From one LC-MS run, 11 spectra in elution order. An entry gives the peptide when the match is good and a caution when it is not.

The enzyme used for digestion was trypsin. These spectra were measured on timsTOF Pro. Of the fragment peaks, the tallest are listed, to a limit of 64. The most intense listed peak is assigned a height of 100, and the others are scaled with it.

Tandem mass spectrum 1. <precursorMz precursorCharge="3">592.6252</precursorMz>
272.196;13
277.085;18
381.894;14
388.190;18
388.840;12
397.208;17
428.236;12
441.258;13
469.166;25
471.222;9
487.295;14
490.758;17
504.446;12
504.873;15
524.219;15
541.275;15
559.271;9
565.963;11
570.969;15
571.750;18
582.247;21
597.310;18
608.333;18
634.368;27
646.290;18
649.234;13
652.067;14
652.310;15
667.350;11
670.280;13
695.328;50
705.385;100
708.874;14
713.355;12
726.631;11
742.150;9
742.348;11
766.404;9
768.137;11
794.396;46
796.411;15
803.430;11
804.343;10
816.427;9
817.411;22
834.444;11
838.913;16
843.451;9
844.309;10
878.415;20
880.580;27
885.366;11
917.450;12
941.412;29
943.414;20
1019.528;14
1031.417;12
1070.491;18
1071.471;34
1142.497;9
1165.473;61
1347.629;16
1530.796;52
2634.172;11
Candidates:
- SEDHLIVM[Oxidation]EPVSQFK at M+1 99%
Theoretical neutral mass: 1773.8607 Da; Cleavages seen: 7 of 14; Observed mass: 1774.854 Da (M+1 peak)
Identified fragments: y5 608.333; y6 +P 705.385; y7 +E 834.444; y10²⁺ +IVM[Oxidation] 597.310; b4 469.166; b5 +L 582.247; b6 +I 695.328; b7 +V 794.396; b8²⁺ +M[Oxidation] 471.222; b9 +E 1070.491; y7-H2O 816.427; y7-NH3 817.411; a7 766.404

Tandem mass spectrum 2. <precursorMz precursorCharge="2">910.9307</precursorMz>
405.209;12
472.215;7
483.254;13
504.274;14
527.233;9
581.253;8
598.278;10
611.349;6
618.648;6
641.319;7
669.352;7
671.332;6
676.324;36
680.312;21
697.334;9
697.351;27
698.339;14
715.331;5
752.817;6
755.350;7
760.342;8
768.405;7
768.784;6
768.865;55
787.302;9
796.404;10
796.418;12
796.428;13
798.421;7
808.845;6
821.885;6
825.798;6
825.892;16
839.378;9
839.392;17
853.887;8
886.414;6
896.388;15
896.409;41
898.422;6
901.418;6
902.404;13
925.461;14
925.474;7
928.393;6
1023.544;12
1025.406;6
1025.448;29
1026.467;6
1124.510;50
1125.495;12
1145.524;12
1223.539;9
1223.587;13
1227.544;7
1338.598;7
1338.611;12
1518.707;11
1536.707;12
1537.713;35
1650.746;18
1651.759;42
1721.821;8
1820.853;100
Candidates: no reliable match
Observed mass: 1819.847 Da

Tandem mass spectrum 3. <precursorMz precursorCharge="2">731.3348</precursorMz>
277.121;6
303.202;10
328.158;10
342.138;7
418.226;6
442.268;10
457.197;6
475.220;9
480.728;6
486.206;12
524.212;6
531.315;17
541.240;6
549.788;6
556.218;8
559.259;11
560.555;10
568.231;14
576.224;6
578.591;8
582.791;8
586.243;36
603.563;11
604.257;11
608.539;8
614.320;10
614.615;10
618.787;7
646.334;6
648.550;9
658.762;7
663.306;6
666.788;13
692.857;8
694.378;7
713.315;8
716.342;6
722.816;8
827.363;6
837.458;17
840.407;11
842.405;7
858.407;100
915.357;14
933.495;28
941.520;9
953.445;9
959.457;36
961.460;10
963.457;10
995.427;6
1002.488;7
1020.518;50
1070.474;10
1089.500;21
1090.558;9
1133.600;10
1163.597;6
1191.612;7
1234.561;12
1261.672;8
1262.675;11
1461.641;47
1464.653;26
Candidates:
- EPFETPDDLN[Deamidated]GVK 98%
Theoretical neutral mass: 1460.6671 Da; Cleavages seen: 6 of 12; Observed mass: 1460.655 Da
Identified fragments: y3 +GVK 303.202; y4 +N[Deamidated] 418.226; y5 +L 531.315; y6 +D 646.334; y8 +PD 858.407; y9 +T 959.457; b5 604.257; y8-H2O 840.407; y10-H2O 1070.474; b5-H2O 586.243; precursor-NH3²⁺ 722.816; int PDDLN[Deamidated] 556.218

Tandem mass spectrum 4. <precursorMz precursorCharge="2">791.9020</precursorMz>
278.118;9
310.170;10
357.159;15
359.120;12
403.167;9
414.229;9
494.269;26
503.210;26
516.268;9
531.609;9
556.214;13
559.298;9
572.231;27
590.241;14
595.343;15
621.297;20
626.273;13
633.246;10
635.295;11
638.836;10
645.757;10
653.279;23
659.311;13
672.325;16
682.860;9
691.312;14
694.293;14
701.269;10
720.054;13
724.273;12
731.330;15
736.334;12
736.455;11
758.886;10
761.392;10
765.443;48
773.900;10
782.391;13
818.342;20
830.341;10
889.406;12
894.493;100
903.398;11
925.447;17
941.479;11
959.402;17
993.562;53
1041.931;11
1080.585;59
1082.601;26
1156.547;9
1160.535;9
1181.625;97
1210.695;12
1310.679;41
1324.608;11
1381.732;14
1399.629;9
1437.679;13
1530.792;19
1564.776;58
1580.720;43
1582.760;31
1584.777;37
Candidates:
- [Carbamidomethyl]-GSAETSVEGLTAIYK 65%
Observed mass: 1581.789 Da
Identified fragments: y2 +YK 310.170; y5 +TAI 595.343; y7 +GL 765.443; y8 +E 894.493; y9 +V 993.562; y10 +S 1080.585; y11 +T 1181.625; y12 +E 1310.679; y13 +A 1381.732; b5 503.210; b6 +S 590.241; b8 +VE 818.342; b12 1160.535; y13-NH3²⁺ 682.860; b6-H2O 572.231

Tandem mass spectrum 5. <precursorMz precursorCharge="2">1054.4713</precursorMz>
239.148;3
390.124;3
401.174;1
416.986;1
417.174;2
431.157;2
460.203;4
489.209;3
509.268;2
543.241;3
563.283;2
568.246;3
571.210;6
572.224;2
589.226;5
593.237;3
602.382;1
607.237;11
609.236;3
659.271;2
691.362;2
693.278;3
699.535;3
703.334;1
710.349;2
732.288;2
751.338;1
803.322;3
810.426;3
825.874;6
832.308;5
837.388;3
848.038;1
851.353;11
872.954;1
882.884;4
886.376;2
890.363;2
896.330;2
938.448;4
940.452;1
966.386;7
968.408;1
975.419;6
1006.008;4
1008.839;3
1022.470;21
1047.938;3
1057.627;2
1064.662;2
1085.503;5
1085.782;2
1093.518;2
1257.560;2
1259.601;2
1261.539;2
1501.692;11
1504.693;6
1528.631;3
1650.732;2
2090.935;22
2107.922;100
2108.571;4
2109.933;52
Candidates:
- SASVDM[Oxidation]PFN[Deamidated]GFTQEAYAQK 75%
Observed mass: 2106.928 Da
Identified fragments: y4 509.268; y7 +QEA 837.388; y8 +T 938.448; y9 +F 1085.503; y11 +N[Deamidated]G 1257.560; y13 +PF 1501.692; y13²⁺ 751.338; y17²⁺ 975.419; b5 460.203; b6 +M[Oxidation] 607.237; b8 +PF 851.353; b9 +N[Deamidated] 966.386; b14 1528.631; y5-NH3 563.283; b6-CH4SO 543.241; b6-H2O 589.226; precursor 2107.922

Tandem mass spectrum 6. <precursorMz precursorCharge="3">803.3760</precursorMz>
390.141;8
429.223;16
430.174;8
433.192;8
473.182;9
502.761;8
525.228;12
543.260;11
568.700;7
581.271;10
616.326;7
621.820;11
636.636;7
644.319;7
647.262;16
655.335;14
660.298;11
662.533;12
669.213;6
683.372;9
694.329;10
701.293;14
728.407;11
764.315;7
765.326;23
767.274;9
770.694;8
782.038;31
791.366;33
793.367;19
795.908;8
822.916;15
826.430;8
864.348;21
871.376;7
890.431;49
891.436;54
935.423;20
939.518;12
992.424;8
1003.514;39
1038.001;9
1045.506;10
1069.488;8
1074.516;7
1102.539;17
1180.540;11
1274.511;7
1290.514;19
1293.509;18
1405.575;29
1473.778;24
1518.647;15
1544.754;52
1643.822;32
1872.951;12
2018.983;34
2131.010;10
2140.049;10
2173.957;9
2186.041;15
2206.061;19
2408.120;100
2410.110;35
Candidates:
- GMGGAM[Dioxidation]DLVAGADNIIVTM[Oxidation]THASK 25%
- GM[Dioxidation]GGAMDLVAGADNIIVTM[Oxidation]THASK 10%
The doubt is over which residue is modified.
Observed mass: 2407.106 Da
Identified fragments, taking the likeliest candidate: y7 791.366; y8 +V 890.431; y9 +I 1003.514; y15 1544.754; y16 +V 1643.822; b9 864.348; b11 +AG 992.424; b15 1405.575; y8-CH4SO 826.430; y9-CH4SO 939.518; b14-H2O 1274.511; precursor-CH4SO³⁺ 782.038; y8 iso1 891.436

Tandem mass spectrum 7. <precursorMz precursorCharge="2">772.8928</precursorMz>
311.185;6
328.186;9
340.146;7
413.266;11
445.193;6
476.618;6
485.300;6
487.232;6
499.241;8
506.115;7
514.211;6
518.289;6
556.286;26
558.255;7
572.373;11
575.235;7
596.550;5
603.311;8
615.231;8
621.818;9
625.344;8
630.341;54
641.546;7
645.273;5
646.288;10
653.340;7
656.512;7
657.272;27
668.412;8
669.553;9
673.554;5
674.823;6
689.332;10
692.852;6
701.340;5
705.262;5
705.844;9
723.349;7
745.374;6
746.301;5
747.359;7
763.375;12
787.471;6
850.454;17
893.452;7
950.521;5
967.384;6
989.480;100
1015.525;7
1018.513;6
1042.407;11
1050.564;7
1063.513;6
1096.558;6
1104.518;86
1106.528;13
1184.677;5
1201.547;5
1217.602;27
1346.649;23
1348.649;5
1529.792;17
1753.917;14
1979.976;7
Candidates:
- VVEIDPFDPTSTPK 99%
Theoretical neutral mass: 1543.7770 Da; Cleavages seen: 8 of 13; Observed mass: 1543.771 Da; Specificity: one end was not made by the enzyme
Identified fragments: y6 630.341; y7 +D 745.374; y9 +PF 989.480; y10 +D 1104.518; y11 +I 1217.602; y12 +E 1346.649; y13²⁺ +V 723.349; b3 +VVE 328.186; b6 +IDP 653.340; int PFDPT 558.255

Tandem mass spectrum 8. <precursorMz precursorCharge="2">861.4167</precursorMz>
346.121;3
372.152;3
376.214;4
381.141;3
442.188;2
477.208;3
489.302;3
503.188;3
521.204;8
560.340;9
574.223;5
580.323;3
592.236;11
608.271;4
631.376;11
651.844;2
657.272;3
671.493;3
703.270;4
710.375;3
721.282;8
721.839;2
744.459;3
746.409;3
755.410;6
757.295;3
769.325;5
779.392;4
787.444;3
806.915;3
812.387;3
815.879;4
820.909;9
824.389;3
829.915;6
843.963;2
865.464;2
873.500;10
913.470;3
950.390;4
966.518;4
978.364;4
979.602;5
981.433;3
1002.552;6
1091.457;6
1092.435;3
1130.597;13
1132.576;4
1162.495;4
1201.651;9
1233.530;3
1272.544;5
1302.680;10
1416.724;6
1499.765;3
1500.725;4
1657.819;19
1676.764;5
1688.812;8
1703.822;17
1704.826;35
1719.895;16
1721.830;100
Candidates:
- [Carbamidomethyl]-M[Oxidation]TNTAEQEIAALASAK 75%
Observed mass: 1720.819 Da
Identified fragments: y4 376.214; y5 +L 489.302; y6 +A 560.340; y7 +A 631.376; y8 +I 744.459; y9 +E 873.500; y11 +EQ 1130.597; y12 +A 1201.651; y13 +T 1302.680; y13²⁺ 651.844; y14 +N 1416.724; b4 521.204; b5 +A 592.236; b6 +E 721.282; b8 +QE 978.364; b9 +I 1091.457; b10 +A 1162.495; b11 +A 1233.530; y15-H2O 1499.765; y15-NH3 1500.725; b4-H2O 503.188; b5-H2O 574.223; b6-H2O 703.270; precursor 1721.830

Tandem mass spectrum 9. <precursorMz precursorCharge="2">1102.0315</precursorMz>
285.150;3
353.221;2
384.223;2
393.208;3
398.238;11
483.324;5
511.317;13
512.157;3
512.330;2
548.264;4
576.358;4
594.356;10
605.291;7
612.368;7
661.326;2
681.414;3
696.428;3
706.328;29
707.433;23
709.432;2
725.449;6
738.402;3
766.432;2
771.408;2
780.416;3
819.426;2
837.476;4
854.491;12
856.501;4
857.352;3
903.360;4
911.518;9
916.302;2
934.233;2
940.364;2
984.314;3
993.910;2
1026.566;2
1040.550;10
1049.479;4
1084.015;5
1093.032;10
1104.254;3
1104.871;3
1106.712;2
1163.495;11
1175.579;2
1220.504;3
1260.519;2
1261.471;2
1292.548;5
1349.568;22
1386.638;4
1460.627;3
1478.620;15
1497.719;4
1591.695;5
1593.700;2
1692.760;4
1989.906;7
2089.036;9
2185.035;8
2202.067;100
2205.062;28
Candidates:
- NVALLTIEGENDDITGN[Deamidated]GQTK 80%
- NVALLTIEGENDDITGNGQ[Deamidated]TK 10%
The doubt is over which residue is modified.
Observed mass: 2202.048 Da
Identified fragments, taking the likeliest candidate: y5 548.264; y6 +G 605.291; y7 +T 706.328; y8 +I 819.426; y10 +DD 1049.479; y11 +N 1163.495; y12 +E 1292.548; y13 +G 1349.568; y14 +E 1478.620; y15 +I 1591.695; y16 +T 1692.760; y20 2089.036; b3 +NVA 285.150; b4 +L 398.238; b5 +L 511.317; b6 +T 612.368; b7 +I 725.449; b8 +E 854.491; b9 +G 911.518; b10 +E 1040.550; b14 1497.719; y14-H2O 1460.627; b6-H2O 594.356; b7-H2O 707.433; b8-NH3 837.476; a5 483.324; precursor-H2O²⁺ 1093.032

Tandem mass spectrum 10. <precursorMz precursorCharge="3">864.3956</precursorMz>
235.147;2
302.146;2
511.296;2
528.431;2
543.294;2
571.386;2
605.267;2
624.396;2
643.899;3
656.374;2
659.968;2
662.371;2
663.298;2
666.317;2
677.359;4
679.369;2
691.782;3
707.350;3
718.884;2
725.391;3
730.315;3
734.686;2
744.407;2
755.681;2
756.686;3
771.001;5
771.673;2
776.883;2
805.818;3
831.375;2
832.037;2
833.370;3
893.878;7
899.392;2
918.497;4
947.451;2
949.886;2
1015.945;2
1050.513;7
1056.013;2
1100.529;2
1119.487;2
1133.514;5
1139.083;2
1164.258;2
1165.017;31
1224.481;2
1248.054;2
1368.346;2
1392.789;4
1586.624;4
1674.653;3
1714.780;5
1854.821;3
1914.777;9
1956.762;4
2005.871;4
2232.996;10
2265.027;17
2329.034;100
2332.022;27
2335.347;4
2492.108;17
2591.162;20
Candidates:
- VYPGFIQLSGFM[Oxidation]SMNM[Dioxidation]DNHINK 15%
- VYPGFIQLSGFMSM[Dioxidation]NM[Oxidation]DNHINK 15%
- VYPGFIQLSGFM[Oxidation]SM[Dioxidation]NMDNHINK 10%
The doubt is over which residue is modified.
Observed mass: 2590.165 Da
Identified fragments, taking the likeliest candidate: y4 511.296; y11²⁺ 691.782; y13 +GF 1586.624; y15²⁺ +LS 893.878; y16 +Q 1914.777; y20 2329.034; y20²⁺ 1165.017; y21 +Y 2492.108; b6 677.359; b8 +QL 918.497; y20-CH4SO 2265.027; a2 235.147; precursor 2591.162; int PGF 302.146; int PGFIQL 656.374

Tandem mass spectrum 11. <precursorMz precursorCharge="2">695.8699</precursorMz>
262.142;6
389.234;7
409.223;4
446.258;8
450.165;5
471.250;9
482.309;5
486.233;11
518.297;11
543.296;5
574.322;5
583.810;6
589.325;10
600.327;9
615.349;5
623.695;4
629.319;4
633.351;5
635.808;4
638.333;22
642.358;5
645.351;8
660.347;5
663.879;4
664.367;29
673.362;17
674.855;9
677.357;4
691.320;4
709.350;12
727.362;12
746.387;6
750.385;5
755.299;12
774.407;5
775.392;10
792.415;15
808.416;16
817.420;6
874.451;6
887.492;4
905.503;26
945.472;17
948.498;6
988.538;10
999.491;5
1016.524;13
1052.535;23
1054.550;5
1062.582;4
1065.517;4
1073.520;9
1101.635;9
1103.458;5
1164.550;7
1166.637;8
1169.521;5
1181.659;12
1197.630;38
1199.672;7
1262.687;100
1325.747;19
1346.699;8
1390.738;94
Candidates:
- [Carbamidomethyl]-APLM[Oxidation]LQFAALDK 65%
Observed mass: 1389.725 Da
Identified fragments: y2 +DK 262.142; y4 +AL 446.258; y6 +FA 664.367; y7 +Q 792.415; y8 +L 905.503; y9 +M[Oxidation] 1052.535; y11 +PL 1262.687; b4 486.233; b6 +LQ 727.362; b7 +F 874.451; b8 +A 945.472; b9 +A 1016.524; y7-H2O 774.407; y7-NH3 775.392; y8-H2O 887.492; y9-CH4SO 988.538; y10-H2O²⁺ 574.322; b9-NH3 999.491; precursor 1390.738; int PLM[Oxidation]LQF 746.387